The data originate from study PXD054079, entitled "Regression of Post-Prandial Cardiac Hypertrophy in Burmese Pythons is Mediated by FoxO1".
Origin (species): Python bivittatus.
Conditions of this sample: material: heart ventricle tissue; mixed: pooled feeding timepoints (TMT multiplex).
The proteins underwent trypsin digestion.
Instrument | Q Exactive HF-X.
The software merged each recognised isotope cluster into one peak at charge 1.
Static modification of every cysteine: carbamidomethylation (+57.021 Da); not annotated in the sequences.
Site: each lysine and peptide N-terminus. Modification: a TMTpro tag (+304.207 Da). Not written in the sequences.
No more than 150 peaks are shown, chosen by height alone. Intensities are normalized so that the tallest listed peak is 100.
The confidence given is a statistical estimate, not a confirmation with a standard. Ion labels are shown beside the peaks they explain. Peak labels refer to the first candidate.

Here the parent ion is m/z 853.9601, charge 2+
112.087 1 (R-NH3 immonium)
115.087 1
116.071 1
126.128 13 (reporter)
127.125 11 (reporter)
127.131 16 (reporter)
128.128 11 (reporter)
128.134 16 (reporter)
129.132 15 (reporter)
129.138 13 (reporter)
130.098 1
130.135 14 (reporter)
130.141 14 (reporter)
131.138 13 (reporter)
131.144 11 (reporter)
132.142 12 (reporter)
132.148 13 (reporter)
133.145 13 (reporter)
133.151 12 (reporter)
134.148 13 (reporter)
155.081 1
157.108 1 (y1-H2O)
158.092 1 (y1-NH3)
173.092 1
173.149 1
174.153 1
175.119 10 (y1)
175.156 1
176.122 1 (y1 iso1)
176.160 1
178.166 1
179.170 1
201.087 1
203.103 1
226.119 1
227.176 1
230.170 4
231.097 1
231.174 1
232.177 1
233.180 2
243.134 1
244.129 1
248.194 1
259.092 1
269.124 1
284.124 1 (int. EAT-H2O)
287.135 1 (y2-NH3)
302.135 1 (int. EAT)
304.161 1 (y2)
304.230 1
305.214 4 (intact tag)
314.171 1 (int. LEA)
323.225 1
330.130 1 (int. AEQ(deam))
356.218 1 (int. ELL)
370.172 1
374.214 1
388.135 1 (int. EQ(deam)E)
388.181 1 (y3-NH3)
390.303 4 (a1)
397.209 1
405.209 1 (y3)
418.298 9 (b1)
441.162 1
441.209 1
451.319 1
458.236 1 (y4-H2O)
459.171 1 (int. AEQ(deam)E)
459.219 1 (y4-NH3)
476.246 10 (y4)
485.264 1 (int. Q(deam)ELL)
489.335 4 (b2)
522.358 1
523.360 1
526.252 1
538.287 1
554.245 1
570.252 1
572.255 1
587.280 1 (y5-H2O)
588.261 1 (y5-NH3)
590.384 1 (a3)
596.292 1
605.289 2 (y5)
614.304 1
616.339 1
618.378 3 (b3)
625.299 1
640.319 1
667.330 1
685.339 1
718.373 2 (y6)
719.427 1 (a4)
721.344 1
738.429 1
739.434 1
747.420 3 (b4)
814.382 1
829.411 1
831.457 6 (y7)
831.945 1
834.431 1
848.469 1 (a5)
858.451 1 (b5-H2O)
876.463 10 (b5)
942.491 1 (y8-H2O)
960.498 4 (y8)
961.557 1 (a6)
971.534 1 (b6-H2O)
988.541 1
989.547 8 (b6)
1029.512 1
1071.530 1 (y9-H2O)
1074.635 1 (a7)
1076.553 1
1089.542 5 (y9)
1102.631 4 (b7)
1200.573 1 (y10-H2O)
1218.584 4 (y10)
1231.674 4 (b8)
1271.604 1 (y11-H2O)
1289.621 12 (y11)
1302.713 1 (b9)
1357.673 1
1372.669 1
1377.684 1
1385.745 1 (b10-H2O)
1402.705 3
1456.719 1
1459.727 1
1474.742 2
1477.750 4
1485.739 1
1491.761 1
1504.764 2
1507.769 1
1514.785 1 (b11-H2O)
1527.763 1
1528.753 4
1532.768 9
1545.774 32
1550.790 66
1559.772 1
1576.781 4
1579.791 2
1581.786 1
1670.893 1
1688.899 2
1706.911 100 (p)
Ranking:
1. LAEQ(deam)ELLEATER (confident, 99%)
PTMs: deamidation on Q4; Calculated mass: 1705.9059 Da; Precursor error: -0.1 ppm; Cleavages seen: 11 of 11; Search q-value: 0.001; Organism: Python bivittatus